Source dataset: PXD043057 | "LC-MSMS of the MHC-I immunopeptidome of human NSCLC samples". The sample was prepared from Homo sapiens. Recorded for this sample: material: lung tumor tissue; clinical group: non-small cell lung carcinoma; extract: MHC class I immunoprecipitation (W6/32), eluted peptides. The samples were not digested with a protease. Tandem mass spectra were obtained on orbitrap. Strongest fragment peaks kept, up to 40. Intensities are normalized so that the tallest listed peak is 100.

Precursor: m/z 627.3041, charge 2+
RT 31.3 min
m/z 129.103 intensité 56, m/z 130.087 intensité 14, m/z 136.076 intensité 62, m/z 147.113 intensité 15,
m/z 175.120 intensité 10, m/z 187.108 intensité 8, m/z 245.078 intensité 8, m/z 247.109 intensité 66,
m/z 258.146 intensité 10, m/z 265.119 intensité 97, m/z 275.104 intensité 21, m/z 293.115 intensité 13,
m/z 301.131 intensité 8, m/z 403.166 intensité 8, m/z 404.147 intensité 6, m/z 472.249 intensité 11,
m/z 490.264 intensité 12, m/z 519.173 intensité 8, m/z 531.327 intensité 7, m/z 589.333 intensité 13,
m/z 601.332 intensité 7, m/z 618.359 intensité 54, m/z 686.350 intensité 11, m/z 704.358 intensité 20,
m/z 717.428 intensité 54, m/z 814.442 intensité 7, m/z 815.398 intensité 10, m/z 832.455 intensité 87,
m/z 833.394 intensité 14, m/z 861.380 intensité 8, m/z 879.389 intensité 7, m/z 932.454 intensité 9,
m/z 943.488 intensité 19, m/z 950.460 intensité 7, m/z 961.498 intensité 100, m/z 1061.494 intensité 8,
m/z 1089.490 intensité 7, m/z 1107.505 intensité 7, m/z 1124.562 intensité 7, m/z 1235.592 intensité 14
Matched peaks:
961.498	y8
265.119	a2
832.455	y7
136.076	imm(Y)
129.103	y1-H2O
717.428	y6
618.359	y5
275.104	b2-H2O
943.488	y8-H2O
147.113	y1
130.087	y1-NH3
293.115	b2
472.249	y8-H2O++
258.146	y2-H2O
187.108	VS internal
861.380	b7-H2O
519.173	b4-H2O
245.078	ED internal
1107.505	b9
1124.562	y9
1089.490	b9-H2O
531.327	y4
879.389	b7
601.332	y5-NH3
814.442	y7-H2O
404.147	b3-H2O
Match: EYEDVSRVEK (secure, 99%)
Modified residues: none
Mass error: +0.1 ppm
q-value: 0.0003
Source protein: Tubulin-folding cofactor B (TBCB, Q99426)
Precursor neutral mass: 1252.594 Da